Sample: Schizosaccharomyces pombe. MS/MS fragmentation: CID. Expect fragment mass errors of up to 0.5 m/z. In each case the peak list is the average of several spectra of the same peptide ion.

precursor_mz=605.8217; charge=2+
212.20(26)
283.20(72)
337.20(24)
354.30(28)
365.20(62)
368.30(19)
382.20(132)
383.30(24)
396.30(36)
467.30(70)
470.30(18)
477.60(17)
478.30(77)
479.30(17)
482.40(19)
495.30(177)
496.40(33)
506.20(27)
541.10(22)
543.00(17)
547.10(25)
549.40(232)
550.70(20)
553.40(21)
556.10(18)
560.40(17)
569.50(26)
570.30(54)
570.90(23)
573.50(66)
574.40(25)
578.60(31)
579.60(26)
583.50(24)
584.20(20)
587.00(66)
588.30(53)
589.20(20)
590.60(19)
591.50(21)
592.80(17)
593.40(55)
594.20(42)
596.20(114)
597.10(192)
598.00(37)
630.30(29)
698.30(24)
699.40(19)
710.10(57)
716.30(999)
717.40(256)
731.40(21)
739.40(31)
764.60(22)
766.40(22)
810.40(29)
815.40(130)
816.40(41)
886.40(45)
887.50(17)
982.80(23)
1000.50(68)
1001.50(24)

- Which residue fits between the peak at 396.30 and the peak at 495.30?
  A difference of 99.00 is observed; it matches valine (V), residue mass 99.07.

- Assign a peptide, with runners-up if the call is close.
  IPNAVPIC[Carbamidomethyl]GNR
Match confidence: 0.99

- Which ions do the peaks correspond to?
  b4+ at 396.30; a5+ at 467.30; b5-NH3+ at 478.30; b5-NH3+ M+1 at 479.30; b5+ at 495.30; b5+ M+1 at 496.40; y4+ at 506.20; y10++ at 549.40; p-H2O++ at 597.10; y6-H2O+ at 698.30; y6+ at 716.30; y6+ M+1 at 717.40; y7+ at 815.40; y7+ M+1 at 816.40; y8+ at 886.40; y8+ M+1 at 887.50; y9+ at 1000.50; y9+ M+1 at 1001.50

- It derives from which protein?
  Uncharacterized GTP-binding protein C9.07c (SPAC9.07c, Q9UT21), residues 263 to 273.

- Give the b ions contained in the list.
  b4 and b5.

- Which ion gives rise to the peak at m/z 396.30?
  m/z 396.30 is labelled b4+, which refers to the first 4 residues (IPNA), charge 1+.